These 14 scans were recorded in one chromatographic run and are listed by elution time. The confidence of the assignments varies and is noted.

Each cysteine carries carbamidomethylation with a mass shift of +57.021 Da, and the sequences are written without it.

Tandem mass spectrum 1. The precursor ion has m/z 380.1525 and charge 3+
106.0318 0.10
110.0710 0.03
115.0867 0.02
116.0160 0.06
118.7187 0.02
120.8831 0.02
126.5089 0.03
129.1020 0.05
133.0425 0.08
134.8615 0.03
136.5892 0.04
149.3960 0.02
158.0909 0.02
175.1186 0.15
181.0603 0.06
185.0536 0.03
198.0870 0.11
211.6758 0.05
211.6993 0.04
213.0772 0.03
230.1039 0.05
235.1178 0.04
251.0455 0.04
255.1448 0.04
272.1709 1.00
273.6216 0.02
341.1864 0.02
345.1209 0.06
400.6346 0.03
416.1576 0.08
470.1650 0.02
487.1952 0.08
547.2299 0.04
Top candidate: unassigned

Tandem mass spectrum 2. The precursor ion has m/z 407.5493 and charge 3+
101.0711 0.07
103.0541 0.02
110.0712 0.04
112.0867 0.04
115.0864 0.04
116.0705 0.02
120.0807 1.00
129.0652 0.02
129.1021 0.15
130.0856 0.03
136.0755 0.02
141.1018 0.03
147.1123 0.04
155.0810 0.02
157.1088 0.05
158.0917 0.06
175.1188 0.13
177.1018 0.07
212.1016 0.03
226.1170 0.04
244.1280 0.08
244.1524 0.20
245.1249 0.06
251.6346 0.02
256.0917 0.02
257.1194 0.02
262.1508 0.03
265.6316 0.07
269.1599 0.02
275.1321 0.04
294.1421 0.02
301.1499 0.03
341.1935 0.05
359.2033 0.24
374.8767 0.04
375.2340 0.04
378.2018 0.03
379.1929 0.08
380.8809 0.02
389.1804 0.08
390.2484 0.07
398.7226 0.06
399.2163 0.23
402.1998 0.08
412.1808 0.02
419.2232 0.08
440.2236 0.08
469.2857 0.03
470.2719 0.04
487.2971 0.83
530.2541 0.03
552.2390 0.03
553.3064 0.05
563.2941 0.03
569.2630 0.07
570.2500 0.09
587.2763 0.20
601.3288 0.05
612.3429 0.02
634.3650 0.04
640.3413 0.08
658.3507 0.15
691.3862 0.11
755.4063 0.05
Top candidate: KDSAQGFPSRK [fairly confident, 85%]
Protein: Protein piccolo (Pclo, Q9QYX7)
Protein positions: 1416-1426
Matched peaks:
mz,ion
101.0711,imm Q
112.0867,imm R-NH3
120.0807,imm F
129.1021,y(1)-H2O+
130.0856,y(1)-NH3+
147.1123,y(1)+
226.1170,b(2)-H2O+
244.1280,b(2)+
244.1524,y(4)++
245.1249,FP internal
257.1194,b(5)-NH3++
265.6316,b(5)++
294.1421,b(6)++
341.1935,PSR internal
389.1804,GFPS internal
390.2484,y(3)+
402.1998,b(4)+
469.2857,y(4)-H2O+
470.2719,y(4)-NH3+
487.2971,y(4)+
530.2541,b(5)+
569.2630,b(6)-H2O+
570.2500,b(6)-NH3+
587.2763,b(6)+
634.3650,y(5)+
691.3862,y(6)+
Probable second peptide in the scan: RGPELSR, charge 2, m/z 407.73; its peaks: y(1)+ 175.1188, y(2)+ 262.1508, y(3)+ 375.2340, b(4)+ 440.2236, b(5)+ 553.3064, y(5)+ 601.3288, b(6)+ 640.3413, y(6)+ 658.3507

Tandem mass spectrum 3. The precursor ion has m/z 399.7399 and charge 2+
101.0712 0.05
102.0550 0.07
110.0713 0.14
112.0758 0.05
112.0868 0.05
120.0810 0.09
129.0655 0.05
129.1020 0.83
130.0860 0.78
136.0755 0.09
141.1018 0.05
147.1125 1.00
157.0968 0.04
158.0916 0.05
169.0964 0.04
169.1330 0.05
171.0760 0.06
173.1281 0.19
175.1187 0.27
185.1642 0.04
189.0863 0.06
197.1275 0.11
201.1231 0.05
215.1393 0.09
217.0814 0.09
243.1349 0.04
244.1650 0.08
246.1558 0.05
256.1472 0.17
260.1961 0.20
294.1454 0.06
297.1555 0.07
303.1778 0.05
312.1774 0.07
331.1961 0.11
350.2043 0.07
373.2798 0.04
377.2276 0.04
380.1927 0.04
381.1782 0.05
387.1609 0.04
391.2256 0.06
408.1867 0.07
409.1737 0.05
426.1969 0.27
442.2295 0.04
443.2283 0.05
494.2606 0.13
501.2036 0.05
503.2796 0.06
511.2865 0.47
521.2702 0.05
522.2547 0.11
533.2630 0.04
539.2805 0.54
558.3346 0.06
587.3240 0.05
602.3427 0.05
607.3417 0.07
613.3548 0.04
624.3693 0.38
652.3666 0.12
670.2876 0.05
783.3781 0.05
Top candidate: QAPELLK [doubtful, 35%]; QAPEILK [doubtful, 35%]
Matched peaks (best match):
mz,ion
101.0712,a(1)+
102.0550,imm E
129.1020,y(1)-H2O+
130.0860,y(1)-NH3+
141.1018,AP-CO internal
147.1125,y(1)+
169.0964,AP internal
215.1393,EL-CO internal
243.1349,EL internal
260.1961,y(2)+
297.1555,b(3)+
373.2798,y(3)+
391.2256,precursor-NH3++
408.1867,b(4)-H2O+
409.1737,b(4)-NH3+
426.1969,b(4)+
511.2865,a(5)+
521.2702,b(5)-H2O+
522.2547,b(5)-NH3+
539.2805,b(5)+
624.3693,a(6)+
652.3666,b(6)+

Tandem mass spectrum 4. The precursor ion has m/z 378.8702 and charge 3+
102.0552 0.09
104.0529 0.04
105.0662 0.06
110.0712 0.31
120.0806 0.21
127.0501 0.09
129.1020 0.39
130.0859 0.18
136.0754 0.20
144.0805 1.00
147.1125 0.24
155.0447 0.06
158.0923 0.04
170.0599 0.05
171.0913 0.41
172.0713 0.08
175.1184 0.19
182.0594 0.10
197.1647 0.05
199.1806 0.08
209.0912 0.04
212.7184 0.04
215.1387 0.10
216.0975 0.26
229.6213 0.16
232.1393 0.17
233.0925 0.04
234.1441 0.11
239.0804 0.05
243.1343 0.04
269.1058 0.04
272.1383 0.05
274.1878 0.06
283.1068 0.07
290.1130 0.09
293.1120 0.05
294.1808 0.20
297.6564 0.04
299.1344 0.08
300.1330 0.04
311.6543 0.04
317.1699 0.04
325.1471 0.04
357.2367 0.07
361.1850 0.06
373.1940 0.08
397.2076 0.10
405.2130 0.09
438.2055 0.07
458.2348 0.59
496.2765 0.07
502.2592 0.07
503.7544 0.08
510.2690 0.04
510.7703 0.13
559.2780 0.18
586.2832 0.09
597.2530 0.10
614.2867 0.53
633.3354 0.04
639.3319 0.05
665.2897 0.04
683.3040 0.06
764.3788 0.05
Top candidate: KLEMHVYSK [fairly confident, 95%]
Matched peaks:
mz,ion
102.0552,imm E
104.0529,imm M
110.0712,imm H
129.1020,y(1)-H2O+
130.0859,y(1)-NH3+
136.0754,imm Y
147.1125,y(1)+
234.1441,y(2)+
311.6543,b(5)-NH3++
317.1699,y(5)++
361.1850,b(6)-NH3++
373.1940,precursor-NH3+++
397.2076,y(3)+
438.2055,y(7)-H2O++
496.2765,y(4)+
503.7544,y(8)++
633.3354,y(5)+
639.3319,b(5)+
764.3788,y(6)+

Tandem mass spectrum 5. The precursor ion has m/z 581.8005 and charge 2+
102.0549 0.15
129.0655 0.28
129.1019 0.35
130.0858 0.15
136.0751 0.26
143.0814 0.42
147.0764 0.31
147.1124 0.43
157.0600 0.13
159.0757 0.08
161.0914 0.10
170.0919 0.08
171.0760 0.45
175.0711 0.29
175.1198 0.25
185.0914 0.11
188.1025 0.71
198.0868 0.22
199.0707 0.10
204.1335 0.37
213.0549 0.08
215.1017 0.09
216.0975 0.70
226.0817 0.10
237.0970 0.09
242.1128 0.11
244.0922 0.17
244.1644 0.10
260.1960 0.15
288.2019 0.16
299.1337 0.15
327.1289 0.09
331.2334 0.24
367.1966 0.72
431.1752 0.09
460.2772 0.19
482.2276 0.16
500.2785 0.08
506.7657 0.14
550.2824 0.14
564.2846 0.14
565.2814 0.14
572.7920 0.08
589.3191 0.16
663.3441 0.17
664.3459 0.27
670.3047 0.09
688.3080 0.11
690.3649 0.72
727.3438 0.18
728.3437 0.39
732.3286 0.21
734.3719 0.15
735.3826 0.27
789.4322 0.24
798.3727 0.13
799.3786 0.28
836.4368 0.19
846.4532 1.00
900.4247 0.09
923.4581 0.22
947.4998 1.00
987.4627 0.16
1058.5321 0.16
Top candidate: NTTGVTEEALK [confident, 99%]
Matched peaks:
mz,ion
102.0549,imm E
129.1019,y(1)-H2O+
130.0858,y(1)-NH3+
147.1124,y(1)+
159.0757,TG internal
188.1025,a(2)+
198.0868,b(2)-H2O+
199.0707,b(2)-NH3+
216.0975,b(2)+
260.1960,y(2)+
299.1337,b(3)-H2O+
331.2334,y(3)+
431.1752,TEEA internal
460.2772,y(4)+
572.7920,precursor-H2O++
589.3191,y(5)+
690.3649,y(6)+
789.4322,y(7)+
846.4532,y(8)+
947.4998,y(9)+

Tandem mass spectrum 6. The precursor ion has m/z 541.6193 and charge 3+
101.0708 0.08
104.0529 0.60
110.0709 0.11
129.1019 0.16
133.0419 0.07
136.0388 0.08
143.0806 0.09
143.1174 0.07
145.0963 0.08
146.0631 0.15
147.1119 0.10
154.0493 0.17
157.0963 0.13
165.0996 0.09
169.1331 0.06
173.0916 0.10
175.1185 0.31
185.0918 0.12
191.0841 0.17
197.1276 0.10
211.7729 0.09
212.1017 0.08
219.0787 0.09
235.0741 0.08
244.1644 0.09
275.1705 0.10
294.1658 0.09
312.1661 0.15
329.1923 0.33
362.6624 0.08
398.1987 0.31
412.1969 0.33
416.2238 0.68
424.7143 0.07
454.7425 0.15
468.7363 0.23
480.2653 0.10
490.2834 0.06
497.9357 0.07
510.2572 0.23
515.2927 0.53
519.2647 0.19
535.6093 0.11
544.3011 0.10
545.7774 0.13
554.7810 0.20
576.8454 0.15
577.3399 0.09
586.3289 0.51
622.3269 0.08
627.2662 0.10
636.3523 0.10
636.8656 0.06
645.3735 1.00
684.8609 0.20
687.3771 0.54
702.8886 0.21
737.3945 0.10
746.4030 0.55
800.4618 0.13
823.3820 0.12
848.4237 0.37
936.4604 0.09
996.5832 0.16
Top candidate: MSDHRPVLTAVSPGR [confident, 99%]
Matched peaks:
mz,ion
104.0529,imm M
110.0709,imm H
145.0963,TA-CO internal
157.0963,SP-CO internal
165.0996,y(3)++
169.1331,PV-CO internal
173.0916,TA internal
175.1185,y(1)+
185.0918,SP internal
191.0841,a(2)+
197.1276,PV internal
219.0787,b(2)+
294.1658,HR internal
312.1661,y(3)-NH3+
329.1923,y(3)+
362.6624,b(6)++
412.1969,b(7)++
416.2238,y(4)+
468.7363,b(8)++
490.2834,y(10)-NH3++
497.9357,y(14)+++
510.2572,b(9)-H2O++
515.2927,y(5)+
519.2647,b(9)++
535.6093,precursor-H2O+++
545.7774,b(10)-H2O++
554.7810,b(10)++
576.8454,y(11)++
577.3399,y(11)++ 13C
586.3289,y(6)+
627.2662,b(5)+
636.8656,y(12)-NH3++
645.3735,y(12)++
687.3771,y(7)+
702.8886,y(13)++
737.3945,y(14)-H2O++
746.4030,y(14)++
800.4618,y(8)+
823.3820,b(7)+
996.5832,y(10)+

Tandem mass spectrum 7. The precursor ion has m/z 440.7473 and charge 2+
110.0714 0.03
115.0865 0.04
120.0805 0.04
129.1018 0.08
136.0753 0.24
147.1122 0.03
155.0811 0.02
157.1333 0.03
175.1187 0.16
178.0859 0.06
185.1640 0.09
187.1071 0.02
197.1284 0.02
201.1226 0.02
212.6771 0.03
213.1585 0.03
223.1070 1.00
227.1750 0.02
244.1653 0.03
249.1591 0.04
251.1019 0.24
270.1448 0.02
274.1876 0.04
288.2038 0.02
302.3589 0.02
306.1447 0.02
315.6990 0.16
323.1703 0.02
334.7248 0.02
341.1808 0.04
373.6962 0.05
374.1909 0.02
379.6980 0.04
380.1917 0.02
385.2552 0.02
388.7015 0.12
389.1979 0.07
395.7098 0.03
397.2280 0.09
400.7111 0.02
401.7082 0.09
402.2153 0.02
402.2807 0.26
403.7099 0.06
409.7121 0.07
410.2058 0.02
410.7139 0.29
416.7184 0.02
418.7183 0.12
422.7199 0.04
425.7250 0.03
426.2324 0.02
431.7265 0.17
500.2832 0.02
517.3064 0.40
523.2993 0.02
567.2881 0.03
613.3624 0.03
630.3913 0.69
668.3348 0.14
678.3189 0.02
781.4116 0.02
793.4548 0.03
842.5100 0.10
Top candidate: unknown

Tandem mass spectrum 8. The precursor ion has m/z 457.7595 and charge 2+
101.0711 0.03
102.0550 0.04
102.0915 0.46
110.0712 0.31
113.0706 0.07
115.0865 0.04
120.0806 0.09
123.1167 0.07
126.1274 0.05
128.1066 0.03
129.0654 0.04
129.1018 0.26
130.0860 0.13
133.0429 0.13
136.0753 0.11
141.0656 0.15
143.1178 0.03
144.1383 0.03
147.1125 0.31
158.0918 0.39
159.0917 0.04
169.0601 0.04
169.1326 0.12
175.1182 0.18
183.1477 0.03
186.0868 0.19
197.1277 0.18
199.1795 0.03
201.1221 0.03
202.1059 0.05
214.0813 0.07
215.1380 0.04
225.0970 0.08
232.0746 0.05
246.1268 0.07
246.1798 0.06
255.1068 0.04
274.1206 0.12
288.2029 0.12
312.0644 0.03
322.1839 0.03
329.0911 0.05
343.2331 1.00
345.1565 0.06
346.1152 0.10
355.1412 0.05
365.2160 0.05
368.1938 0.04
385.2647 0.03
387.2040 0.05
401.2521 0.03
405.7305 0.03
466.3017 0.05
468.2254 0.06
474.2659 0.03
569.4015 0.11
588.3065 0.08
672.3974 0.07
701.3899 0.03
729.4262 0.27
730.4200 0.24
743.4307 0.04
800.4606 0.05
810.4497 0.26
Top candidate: NACLIPVK [fairly confident, 90%]
Matched peaks:
mz,ion
129.1018,y(1)-H2O+
130.0860,y(1)-NH3+
133.0429,imm C(cam)
147.1125,y(1)+
158.0918,a(2)+
159.0917,a(2)+ 13C
169.0601,b(2)-NH3+
186.0868,b(2)+
246.1798,y(2)+
329.0911,b(3)-NH3+
343.2331,y(3)+
345.1565,ACL internal
346.1152,b(3)+
365.2160,y(6)++
387.2040,CLI internal
569.4015,y(5)+
729.4262,y(6)+
730.4200,y(6)+ 13C
800.4606,y(7)+

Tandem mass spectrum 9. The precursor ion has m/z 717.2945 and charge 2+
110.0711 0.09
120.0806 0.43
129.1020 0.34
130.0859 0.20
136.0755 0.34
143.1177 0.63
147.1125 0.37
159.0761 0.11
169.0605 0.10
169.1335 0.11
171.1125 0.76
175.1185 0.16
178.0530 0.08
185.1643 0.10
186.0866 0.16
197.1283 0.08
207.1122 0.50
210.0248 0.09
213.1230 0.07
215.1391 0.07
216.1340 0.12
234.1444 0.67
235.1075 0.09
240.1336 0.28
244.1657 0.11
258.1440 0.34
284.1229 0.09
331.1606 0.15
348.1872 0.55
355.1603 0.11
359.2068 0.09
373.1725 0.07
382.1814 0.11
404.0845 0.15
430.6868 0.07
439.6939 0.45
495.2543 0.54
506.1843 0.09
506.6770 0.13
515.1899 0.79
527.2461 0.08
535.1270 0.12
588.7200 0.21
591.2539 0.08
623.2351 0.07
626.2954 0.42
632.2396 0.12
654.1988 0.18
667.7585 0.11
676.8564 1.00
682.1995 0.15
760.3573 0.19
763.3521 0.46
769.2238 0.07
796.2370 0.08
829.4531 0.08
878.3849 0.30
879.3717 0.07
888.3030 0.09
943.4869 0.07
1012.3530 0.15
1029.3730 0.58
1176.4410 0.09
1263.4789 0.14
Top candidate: none found

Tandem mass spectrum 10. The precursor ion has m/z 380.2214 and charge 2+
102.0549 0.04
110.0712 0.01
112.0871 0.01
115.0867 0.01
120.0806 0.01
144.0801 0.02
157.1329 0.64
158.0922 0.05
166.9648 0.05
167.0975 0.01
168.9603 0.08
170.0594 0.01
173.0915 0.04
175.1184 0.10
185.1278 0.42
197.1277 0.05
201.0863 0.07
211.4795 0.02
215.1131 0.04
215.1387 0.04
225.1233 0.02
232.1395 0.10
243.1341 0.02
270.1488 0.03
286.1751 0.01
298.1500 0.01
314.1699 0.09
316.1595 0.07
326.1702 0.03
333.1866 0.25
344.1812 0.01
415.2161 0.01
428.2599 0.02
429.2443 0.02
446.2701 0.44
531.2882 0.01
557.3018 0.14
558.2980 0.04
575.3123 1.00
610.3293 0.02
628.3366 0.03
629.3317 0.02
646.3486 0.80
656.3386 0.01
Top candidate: LAELTGR [fairly confident, 90%]
Matched peaks:
mz,ion
102.0549,imm E
112.0871,imm R-NH3
157.1329,a(2)+
158.0922,y(1)-NH3+
173.0915,AE-CO internal
175.1184,y(1)+
185.1278,b(2)+
197.1277,LT-H2O internal
201.0863,AE internal
215.1131,y(2)-NH3+
215.1387,LT internal
225.1233,EL-H2O internal
232.1395,y(2)+
243.1341,EL internal
286.1751,a(3)+
314.1699,b(3)+
316.1595,y(3)-NH3+
326.1702,ELT-H2O internal
333.1866,y(3)+
344.1812,ELT internal
415.2161,AELT internal
428.2599,y(4)-H2O+
429.2443,y(4)-NH3+
446.2701,y(4)+
557.3018,y(5)-H2O+
558.2980,y(5)-H2O+ 13C
575.3123,y(5)+
628.3366,y(6)-H2O+
629.3317,y(6)-H2O+ 13C
646.3486,y(6)+

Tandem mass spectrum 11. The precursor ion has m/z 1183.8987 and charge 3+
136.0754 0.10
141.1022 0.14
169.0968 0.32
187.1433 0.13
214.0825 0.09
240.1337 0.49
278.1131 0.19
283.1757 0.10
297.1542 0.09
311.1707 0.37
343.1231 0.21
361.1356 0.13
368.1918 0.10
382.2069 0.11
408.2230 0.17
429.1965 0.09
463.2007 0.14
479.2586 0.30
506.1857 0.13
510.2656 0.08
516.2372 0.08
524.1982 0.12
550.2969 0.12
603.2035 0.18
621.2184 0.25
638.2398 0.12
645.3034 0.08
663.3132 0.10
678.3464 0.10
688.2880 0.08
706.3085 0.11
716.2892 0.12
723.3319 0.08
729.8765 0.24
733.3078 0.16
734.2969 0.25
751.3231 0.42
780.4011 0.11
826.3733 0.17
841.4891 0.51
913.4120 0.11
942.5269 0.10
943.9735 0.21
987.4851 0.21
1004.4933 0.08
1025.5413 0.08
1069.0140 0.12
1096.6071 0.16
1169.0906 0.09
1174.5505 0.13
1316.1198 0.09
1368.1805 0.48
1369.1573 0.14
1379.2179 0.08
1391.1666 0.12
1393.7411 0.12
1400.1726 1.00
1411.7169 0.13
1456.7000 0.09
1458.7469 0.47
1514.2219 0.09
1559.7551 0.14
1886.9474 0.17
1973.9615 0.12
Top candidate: SGSEYNLPAFM[Oxidation]SLYSPTETPSGSSTTPSSGRPLK [fairly confident, 90%]
Protein: Protein bassoon (Bsn, O88737)
Protein positions: 1159-1192
Matched peaks:
mz,ion
136.0754,imm Y
141.1022,PA-CO internal
169.0968,PA internal
214.0825,b(3)-H2O+
278.1131,YN internal
343.1231,b(4)-H2O+
361.1356,b(4)+
429.1965,PTET internal
463.2007,PAFM[Oxidation] internal
506.1857,b(5)-H2O+
524.1982,b(5)+
621.2184,b(6)-NH3+
638.2398,b(6)+
663.3132,PAFM[Oxidation]SL internal
723.3319,a(7)+
729.8765,y(15)++
733.3078,b(7)-H2O+
734.2969,b(7)-NH3+
751.3231,b(7)+
780.4011,y(16)++
841.4891,y(8)+
942.5269,y(9)+
943.9735,y(19)++
987.4851,y(20)++
1069.0140,y(21)++
1169.0906,y(23)++
1316.1198,y(25)++
1368.1805,y(27)-CH4SO++
1391.1666,y(27)-H2O++
1400.1726,y(27)++
1456.7000,y(28)++
1458.7469,y(15)+
1886.9474,y(19)+
1973.9615,y(20)+

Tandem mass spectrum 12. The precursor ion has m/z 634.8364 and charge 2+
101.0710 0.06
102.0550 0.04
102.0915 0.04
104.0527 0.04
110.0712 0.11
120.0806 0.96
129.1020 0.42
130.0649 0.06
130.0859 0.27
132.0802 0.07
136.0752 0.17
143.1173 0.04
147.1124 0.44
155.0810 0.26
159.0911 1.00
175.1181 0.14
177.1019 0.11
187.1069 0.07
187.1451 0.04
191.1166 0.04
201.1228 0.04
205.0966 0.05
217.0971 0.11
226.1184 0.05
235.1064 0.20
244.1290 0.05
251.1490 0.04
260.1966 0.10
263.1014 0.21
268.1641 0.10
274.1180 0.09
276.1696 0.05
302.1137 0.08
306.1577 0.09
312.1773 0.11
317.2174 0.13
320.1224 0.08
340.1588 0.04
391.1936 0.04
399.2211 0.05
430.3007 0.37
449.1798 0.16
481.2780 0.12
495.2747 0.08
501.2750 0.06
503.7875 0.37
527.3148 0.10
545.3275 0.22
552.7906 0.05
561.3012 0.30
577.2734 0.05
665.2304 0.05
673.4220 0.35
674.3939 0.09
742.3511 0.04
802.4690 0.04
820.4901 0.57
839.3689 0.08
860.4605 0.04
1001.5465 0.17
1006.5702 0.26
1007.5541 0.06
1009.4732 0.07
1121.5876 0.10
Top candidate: FDWFKDLGLK [confident, 99%]
Matched peaks:
mz,ion
120.0806,imm F
129.1020,y(1)-H2O+
130.0859,y(1)-NH3+
147.1124,y(1)+
159.0911,imm W
235.1064,a(2)+
244.1290,KD internal
260.1966,y(2)+
263.1014,b(2)+
274.1180,DW-CO internal
276.1696,FK internal
302.1137,DW internal
317.2174,y(3)+
391.1936,FKD internal
399.2211,DLGL internal
430.3007,y(4)+
449.1798,b(3)+
495.2747,y(8)-NH3++
503.7875,y(8)++
527.3148,y(5)-H2O+
545.3275,y(5)+
561.3012,y(9)++
577.2734,DWFK internal
673.4220,y(6)+
820.4901,y(7)+
839.3689,b(6)+
1006.5702,y(8)+
1009.4732,b(8)+
1121.5876,y(9)+

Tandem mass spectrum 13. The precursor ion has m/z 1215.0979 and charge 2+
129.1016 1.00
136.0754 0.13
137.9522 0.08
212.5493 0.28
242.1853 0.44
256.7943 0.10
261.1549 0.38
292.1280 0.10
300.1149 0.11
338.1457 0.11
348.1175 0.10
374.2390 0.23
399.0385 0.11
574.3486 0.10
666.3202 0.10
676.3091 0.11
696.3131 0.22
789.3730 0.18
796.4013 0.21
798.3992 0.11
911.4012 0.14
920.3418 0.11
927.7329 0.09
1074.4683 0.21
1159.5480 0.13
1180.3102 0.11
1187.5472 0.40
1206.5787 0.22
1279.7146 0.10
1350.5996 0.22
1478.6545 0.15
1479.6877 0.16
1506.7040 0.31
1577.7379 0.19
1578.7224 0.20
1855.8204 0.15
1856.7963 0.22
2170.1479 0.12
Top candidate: no reliable match

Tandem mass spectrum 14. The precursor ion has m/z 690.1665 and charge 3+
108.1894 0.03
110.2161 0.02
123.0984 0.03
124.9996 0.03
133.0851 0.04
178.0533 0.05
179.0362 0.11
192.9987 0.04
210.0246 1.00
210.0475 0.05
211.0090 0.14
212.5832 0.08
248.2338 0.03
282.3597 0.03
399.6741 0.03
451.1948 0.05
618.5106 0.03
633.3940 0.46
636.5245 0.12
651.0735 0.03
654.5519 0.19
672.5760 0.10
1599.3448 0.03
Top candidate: none found

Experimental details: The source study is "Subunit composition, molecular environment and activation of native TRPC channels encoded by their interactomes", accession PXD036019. Species listed for the study: Mus musculus and Rattus norvegicus. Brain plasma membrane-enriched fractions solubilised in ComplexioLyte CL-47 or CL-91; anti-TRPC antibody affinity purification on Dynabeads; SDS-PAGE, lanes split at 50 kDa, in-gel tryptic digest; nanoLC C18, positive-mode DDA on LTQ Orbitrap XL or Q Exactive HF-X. Sample conditions: material: brain plasma membrane-enriched fraction; genotype: TRPC1 knockout; treatment: affinity purification with anti-TRPC1 antibodies (1A+1B); extract: solubilised in ComplexioLyte CL-91. Proteins were proteolysed with trypsin.